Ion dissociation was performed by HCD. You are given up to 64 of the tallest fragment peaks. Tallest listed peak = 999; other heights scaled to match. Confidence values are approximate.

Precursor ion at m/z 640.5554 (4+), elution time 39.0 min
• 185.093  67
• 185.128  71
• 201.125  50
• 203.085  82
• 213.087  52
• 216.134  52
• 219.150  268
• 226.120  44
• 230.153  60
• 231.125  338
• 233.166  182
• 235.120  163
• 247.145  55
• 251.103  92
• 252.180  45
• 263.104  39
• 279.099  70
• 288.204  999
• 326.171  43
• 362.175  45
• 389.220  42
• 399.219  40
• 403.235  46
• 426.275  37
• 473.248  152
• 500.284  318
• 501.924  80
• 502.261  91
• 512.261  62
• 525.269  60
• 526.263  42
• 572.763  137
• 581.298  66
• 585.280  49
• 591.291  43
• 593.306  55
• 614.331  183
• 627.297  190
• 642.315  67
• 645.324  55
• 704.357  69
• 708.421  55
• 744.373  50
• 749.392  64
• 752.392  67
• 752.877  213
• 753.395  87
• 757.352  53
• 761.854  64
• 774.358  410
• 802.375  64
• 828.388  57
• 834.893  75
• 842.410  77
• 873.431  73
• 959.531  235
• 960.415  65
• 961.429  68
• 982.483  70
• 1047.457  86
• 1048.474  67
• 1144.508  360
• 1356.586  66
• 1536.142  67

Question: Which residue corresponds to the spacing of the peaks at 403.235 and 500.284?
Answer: The interval measures 97.049 and matches proline (P), residue mass 97.053.

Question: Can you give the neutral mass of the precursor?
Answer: 2558.192 Da, obtained as 4 × (m/z − 1.00728).

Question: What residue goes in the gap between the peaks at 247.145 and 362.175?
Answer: It works out to 115.030, which fits aspartate (D) (residue mass 115.027).

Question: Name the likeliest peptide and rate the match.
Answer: VFDYTKHPSKPDPSGEC[Carbamidomethyl]NPDLR
P(correct): 99%
Alternatives: -

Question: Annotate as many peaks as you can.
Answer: internal PS (185.093), internal PD (213.087), internal SK (216.134), a2 (219.150), internal TK (230.153), internal HP (235.120), b2 (247.145), internal DY-CO (251.103), internal FD (263.104), internal DY (279.099), y2 (288.204), internal PDL (326.171), b3 (362.175), y3 (403.235), y4 (500.284), internal PSKPD (525.269), y10^2 (572.763), b10-H2O^2 (593.306), y5 (614.331), b11-NH3^2 (642.315), y17^3 (645.324), y6 (774.358), y15^2 (834.893), b7-H2O (873.431), y8 (960.415), y9 (1047.457), y10 (1144.508), y12 (1356.586)

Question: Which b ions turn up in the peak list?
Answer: b2 and b3.

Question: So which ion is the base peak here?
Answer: The identity of the m/z 288.204 peak is y2: the last 2 residues (LR), charge 1+.

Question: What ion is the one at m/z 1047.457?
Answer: That's y9 at m/z 1047.457, in other words the last 9 residues (SGECNPDLR), charge 1+.

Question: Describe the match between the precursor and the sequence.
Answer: Referenced to the computed m/z of 640.5538, the error is +2.5 ppm.